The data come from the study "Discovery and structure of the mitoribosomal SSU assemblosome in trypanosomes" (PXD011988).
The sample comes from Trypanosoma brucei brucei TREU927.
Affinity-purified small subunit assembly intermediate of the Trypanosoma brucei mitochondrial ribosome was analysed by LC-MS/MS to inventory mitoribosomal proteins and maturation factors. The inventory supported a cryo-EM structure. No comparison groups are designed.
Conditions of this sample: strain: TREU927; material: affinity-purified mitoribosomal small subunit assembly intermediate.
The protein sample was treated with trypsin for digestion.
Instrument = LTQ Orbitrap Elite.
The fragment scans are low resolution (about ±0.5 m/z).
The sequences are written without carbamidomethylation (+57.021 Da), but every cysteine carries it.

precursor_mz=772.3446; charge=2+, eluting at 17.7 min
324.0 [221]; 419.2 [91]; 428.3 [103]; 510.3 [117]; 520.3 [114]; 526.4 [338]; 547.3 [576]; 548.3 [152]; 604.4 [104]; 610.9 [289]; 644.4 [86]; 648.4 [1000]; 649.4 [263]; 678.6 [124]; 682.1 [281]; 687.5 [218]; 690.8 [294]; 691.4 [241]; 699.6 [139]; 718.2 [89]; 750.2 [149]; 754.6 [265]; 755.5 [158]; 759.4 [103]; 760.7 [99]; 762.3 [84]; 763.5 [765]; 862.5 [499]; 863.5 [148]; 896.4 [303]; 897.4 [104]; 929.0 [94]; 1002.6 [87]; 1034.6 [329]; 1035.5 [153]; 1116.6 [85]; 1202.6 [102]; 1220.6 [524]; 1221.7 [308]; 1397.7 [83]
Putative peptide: YCGEGDVDTPFRK
Estimated confidence: confident
Lower-ranked matches: none
Mods: only the fixed ones
Formula: C66H98N18O23S
Calculated mass: 1542.6773 Da
Mass error: -1.7 ppm
Explained intensity: 59%
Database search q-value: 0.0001
Protein: Uncharacterized protein (Tb08.5H5.480, Q57UJ2)
Organism: Trypanosoma brucei
Neutral mass: 1542.675 Da
Residues whose order the peaks leave open: Y1-C2, G3-E4, G5-D6, V7-D8, P10-R12
Matched peaks:
547.3	y4
648.4	y5
862.5	y7
1034.6	y9
1220.6	y11
610.9	y11^2
324.0	b2
510.3	b4
896.4	b8
1397.7	b12
1202.6	y11-H2O
682.1	y12-H2O^2 or b6
548.3	y4+i
649.4	y5+i
863.5	y7+i
897.4	b8+i
1035.5	y9+i
1221.7	y11+i